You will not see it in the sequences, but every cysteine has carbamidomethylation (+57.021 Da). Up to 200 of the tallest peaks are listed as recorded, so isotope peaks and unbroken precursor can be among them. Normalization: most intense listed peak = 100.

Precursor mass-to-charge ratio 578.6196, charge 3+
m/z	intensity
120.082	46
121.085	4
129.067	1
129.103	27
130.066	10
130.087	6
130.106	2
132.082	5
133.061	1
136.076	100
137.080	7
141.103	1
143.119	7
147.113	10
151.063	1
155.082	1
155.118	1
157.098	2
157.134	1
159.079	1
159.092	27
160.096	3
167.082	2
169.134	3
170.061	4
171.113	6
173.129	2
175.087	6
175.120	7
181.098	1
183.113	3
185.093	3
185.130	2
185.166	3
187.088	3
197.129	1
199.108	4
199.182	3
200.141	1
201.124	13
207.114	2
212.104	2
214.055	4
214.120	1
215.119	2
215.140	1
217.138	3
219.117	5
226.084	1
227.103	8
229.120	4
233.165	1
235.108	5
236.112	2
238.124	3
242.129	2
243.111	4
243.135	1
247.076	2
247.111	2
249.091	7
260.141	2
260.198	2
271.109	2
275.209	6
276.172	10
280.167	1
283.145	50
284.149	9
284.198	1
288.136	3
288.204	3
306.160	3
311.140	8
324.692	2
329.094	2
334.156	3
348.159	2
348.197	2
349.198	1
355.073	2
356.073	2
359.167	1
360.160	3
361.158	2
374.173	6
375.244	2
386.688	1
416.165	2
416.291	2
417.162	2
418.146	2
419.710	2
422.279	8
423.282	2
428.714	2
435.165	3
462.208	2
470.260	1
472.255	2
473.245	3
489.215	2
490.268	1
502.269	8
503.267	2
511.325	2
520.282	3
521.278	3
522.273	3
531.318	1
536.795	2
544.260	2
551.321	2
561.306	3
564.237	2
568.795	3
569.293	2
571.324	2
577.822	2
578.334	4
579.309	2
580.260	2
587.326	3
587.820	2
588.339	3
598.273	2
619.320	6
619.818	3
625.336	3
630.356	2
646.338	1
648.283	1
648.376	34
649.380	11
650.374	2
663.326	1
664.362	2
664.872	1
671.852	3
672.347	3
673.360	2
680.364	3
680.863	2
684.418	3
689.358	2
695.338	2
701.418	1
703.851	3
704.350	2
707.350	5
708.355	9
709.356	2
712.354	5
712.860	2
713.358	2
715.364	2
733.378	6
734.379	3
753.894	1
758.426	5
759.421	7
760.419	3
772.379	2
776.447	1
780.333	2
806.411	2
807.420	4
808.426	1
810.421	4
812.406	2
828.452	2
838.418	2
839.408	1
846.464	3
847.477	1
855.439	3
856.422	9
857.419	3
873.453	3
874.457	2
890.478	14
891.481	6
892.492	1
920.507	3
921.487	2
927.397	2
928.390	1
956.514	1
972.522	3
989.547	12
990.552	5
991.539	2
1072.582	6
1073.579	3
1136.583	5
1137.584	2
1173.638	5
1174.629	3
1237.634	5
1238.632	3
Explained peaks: 147.113 -> y1 | 275.209 -> y2 | 422.279 -> y3 | 551.321 -> y4 | 648.376 -> y5 | 324.692 -> y5(2+) | 890.478 -> y7 | 989.547 -> y8 | 1136.583 -> y9 | 568.795 -> y9(2+) | 1237.634 -> y10 | 619.320 -> y10(2+) | 712.354 -> y11(2+) | 311.140 -> b2 | 598.273 -> b4 | 129.103 -> y1-H2O | 130.087 -> y1-NH3 | 758.426 -> y6-H2O | 873.453 -> y7-NH3 | 972.522 -> y8-NH3 | 1072.582 -> y9-CH4SO | 536.795 -> y9-CH4SO(2+) | 1173.638 -> y10-CH4SO | 680.364 -> y11-CH4SO(2+) | 703.851 -> y11-NH3(2+) | 580.260 -> b4-H2O | 283.145 -> a2 | 199.108 -> int PE-CO | 214.120 -> int VN | 219.117 -> int M[Oxidation]V-CO | 227.103 -> int PE | 243.111 -> int NQ | 247.111 -> int M[Oxidation]V | 249.091 -> int TM[Oxidation] | 260.141 -> int WT-CO | 276.172 -> int FK | 288.136 -> int WT | 306.160 -> int FW-CO | 334.156 -> int FW | 348.159 -> int TM[Oxidation]V | 361.158 -> int M[Oxidation]VN | 374.173 -> int PEF | 462.208 -> int TM[Oxidation]VN | 489.215 -> int M[Oxidation]VNQ | 502.269 -> int PEFK | 120.082 -> immonium F | 136.076 -> immonium Y | 159.092 -> immonium W | 121.085 -> immonium F 13C | 130.106 -> y1-H2O 13C | 137.080 -> immonium Y 13C | 160.096 -> immonium W 13C | 284.149 -> a2 13C | 423.282 -> y3 13C | 569.293 -> y9(2+) 13C | 619.818 -> y10(2+) 13C | 649.380 -> y5 13C | 680.863 -> y11-CH4SO(2+) 13C | 704.350 -> y11-NH3(2+) 13C | 712.860 -> y11(2+) 13C | 713.358 -> y11(2+) 13C2 | 874.457 -> y7-NH3 13C | 891.481 -> y7 13C | 892.492 -> y7 13C2 | 990.552 -> y8 13C | 1073.579 -> y9-CH4SO 13C | 1137.584 -> y9 13C | 1238.632 -> y10 13C
Candidate sequences:
1) YFWTM[Oxidation]VNQPEFKK, probability 99%
Formula: C83H116N18O21S
Intensity explained: 62%
Order not shown by the fragments: Y1-F2, N7-Q8

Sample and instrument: The sample derives from Arabidopsis thaliana. The protease used was trypsin. The peptides were measured on Q Exactive.